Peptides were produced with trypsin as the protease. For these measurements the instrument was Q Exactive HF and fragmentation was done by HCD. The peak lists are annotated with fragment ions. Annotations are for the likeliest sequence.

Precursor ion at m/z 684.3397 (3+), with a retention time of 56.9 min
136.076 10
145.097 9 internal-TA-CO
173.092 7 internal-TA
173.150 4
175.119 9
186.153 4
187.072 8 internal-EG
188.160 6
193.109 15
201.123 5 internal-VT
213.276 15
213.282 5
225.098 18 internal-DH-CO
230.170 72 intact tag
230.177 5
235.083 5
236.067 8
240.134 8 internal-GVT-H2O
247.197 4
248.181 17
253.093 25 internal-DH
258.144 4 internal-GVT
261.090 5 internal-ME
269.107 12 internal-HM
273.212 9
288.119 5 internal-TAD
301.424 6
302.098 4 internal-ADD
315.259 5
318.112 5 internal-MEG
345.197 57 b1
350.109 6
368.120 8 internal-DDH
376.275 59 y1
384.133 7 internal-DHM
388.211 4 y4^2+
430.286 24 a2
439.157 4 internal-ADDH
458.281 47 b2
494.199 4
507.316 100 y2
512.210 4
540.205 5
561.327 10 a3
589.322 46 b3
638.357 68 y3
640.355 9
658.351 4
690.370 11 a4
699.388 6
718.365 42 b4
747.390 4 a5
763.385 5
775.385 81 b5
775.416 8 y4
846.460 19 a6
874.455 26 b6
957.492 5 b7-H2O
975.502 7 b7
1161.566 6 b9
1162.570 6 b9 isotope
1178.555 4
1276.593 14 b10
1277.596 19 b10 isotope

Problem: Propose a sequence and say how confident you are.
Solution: (+229.16)-DIMEGVTADDHMMK(+229.16)
Confidence in the match: very high, 99%

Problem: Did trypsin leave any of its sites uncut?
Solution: Count: 0.

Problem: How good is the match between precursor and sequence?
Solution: Theoretical m/z = 684.3386, thus error = +1.6 ppm.

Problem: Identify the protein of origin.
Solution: DBIRD complex subunit ZNF326 (Znf326, O88291), residues 388 to 401; the same sequence is also encoded elsewhere (other genes: 1).